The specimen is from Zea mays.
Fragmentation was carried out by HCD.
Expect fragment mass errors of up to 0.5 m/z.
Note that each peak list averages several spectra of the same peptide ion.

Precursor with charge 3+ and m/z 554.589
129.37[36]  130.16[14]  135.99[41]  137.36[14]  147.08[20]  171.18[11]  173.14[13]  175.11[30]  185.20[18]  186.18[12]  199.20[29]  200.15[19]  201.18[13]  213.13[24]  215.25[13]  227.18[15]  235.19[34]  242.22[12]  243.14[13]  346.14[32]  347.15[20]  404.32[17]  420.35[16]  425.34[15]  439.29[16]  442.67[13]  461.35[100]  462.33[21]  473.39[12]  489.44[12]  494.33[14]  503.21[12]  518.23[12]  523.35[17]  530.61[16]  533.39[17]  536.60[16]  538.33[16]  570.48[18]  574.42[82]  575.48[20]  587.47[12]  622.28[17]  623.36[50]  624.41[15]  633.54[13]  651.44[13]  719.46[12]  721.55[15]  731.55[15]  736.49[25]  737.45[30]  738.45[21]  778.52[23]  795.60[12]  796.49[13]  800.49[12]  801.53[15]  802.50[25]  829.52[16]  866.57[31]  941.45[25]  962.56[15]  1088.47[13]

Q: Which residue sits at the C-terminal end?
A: Arginine, R.

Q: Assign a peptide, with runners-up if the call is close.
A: PHC(cam)QVDM(ox)GFLGTAGR
How sure: 99%

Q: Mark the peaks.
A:
y1: 175.11
b2: 235.19
y4: 404.32
b7(2+): 442.67
y5: 461.35
y5+i: 462.33
b4: 523.35
y11(2+): 570.48
y6: 574.42
y6+i: 575.48
b5: 622.28
y7: 721.55
b6: 737.45
y8: 778.52
b8: 941.45
b9: 1088.47

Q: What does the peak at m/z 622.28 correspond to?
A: The ion observed at m/z 622.28 is b5. It represents the first 5 residues (PHCQV), charge 1+.

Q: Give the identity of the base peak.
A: m/z 461.35: y5, the last 5 residues (GTAGR), charge 1+.